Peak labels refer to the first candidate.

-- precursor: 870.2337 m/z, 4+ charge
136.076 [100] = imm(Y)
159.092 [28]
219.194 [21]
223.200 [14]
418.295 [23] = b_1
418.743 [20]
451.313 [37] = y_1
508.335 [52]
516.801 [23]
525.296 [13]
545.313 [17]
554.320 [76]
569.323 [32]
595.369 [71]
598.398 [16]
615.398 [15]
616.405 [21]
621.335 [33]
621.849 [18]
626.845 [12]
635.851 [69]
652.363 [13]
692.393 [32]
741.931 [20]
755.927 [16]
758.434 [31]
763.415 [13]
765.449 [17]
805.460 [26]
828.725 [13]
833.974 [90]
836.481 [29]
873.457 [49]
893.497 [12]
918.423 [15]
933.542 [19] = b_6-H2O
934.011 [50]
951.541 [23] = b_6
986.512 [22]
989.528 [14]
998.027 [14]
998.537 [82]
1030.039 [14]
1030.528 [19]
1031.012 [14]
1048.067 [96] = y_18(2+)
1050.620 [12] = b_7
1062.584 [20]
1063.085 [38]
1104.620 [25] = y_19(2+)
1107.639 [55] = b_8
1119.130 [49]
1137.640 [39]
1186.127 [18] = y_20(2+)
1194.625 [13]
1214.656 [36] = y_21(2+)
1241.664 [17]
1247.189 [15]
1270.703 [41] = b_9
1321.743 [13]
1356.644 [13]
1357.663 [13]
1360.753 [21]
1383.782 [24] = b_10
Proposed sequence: [+304.2054]-ISM[+31.9898]LAVVGYIATATGNRLPGTIDFAGTK[+304.2054], probability 0.40

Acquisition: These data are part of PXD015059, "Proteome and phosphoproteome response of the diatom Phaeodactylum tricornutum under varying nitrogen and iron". The biological source of the sample is Phaeodactylum tricornutum. The sample: material: cells. Peptides were generated by digestion with trypsin. The instrument in this experiment was LTQ Orbitrap Velos.